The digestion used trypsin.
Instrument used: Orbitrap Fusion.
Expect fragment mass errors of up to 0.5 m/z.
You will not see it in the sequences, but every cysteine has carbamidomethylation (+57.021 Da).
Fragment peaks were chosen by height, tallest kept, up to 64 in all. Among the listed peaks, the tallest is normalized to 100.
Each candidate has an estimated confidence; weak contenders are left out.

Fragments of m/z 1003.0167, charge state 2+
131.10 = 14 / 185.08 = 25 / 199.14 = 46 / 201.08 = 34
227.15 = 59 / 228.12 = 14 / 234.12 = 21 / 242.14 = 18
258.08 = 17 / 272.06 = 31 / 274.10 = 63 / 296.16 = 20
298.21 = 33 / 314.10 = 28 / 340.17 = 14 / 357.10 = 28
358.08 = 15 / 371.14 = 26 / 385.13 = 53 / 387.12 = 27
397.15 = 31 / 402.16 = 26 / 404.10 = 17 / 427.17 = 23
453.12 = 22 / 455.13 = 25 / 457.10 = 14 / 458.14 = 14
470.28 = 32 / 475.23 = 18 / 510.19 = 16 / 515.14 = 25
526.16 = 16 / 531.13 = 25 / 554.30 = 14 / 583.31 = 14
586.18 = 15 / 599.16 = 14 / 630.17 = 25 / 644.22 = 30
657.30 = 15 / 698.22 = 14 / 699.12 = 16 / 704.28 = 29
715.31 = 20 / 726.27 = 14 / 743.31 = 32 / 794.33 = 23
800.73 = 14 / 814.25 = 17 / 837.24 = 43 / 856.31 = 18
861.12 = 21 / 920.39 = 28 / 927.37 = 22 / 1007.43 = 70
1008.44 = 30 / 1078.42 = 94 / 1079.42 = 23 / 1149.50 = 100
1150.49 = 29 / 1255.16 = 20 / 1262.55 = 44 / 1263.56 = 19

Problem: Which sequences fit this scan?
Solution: LCLQEVLAASTDTQQLSK - 99%

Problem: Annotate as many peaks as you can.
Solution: 234.12 y2, 475.23 y4, 704.28 y6, 920.39 y8, 1007.43 y9, 1078.42 y10, 1149.50 y11, 1262.55 y12, 274.10 b2, 387.12 b3, 515.14 b4, 644.22 b5, 743.31 b6, 856.31 b7, 927.37 b8, 726.27 b6-17, 715.31 a6, 1008.44 y9 13C, 1079.42 y10 13C, 1150.49 y11 13C, 1263.56 y12 13C

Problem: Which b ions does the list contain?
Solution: b2, b3, b4, b5, b6, b7 and b8.